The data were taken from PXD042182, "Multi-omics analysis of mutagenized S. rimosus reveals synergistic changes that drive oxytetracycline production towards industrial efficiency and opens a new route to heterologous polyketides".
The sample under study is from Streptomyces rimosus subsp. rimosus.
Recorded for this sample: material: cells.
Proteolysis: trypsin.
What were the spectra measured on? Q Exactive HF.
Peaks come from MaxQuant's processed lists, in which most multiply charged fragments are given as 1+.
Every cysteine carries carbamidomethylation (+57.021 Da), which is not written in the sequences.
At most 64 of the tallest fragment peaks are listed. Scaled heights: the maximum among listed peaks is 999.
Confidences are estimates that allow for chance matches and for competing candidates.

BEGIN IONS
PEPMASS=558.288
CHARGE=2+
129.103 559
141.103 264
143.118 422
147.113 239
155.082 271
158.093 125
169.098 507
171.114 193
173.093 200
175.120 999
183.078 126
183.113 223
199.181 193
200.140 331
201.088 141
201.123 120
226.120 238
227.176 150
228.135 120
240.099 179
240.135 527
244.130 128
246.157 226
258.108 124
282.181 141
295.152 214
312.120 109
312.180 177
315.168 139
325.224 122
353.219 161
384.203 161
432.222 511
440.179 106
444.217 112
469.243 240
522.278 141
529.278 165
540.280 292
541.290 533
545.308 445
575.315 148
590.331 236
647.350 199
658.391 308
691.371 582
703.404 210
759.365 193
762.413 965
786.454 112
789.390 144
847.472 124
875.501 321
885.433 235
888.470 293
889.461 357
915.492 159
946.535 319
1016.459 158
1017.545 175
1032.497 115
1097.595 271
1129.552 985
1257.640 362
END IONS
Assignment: EAEQLLGEAR, probability 99%
Explained intensity: 22%; Backbone bonds with an ion: 7 of 9; Protein: Large Ala/Glu-rich protein (SRIMR7_12445, A0ABY3YYP5); Location: 708-717; Organism: Streptomyces rimosus; Measured neutral mass: 1114.561 Da; Residues the ladder does not order: E1-A2, G7-E8
Matched peaks: 158.09: y1-NH3 | 173.09: a2 | 175.12: y1 | 183.08: b2-H2O | 201.09: b2 | 240.10: int GEA-H2O | 246.16: y2 | 258.11: int GEA | 312.12: b3-H2O | 432.22: y4 | 440.18: b4-H2O | 545.31: y5 | 658.39: y6 | 786.45: y7 | 915.49: y8